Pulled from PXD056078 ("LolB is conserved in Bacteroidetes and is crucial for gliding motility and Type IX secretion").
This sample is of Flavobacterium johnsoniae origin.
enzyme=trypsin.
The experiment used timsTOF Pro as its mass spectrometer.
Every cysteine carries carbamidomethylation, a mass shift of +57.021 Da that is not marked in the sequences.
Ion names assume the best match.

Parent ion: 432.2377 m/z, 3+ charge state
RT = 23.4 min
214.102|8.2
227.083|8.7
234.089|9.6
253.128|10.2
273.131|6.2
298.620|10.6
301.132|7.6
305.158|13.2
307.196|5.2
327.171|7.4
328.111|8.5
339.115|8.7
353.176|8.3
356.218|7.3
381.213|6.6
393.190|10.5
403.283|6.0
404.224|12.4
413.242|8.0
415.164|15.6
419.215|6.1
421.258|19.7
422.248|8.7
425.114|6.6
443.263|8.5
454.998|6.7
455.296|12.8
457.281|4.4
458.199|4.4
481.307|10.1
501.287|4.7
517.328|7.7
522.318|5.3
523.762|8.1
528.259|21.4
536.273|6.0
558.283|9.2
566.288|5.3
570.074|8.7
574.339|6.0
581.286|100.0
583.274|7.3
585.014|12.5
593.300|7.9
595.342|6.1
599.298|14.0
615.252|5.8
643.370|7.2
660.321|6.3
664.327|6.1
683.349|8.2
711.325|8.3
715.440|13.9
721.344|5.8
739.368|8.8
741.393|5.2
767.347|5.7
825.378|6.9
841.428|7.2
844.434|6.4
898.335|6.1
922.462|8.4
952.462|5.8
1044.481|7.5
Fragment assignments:
- y3, 421.258
- y4, 581.286
- y6, 739.368
- b4, 455.296
- y2-17, 305.158
- y3-17, 404.224
- y5-18, 664.327
- y6-18, 721.344
- y8-17, 922.462
- internal-KNVT, 443.263
Sequence: LKNVTGTCVFR
How sure: 90%
Elemental formula: C56H95N17O16S; Monoisotopic mass: 1293.6863 Da; Mass error: +3.8 ppm; Bond coverage: 4 of 10; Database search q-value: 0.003; Protein match: SprB (sprB, A1E5U5); Residues: 255-265; Organism: Flavobacterium johnsoniae; Stretches of unproven order: L1-V4, G6-T7, V9-R11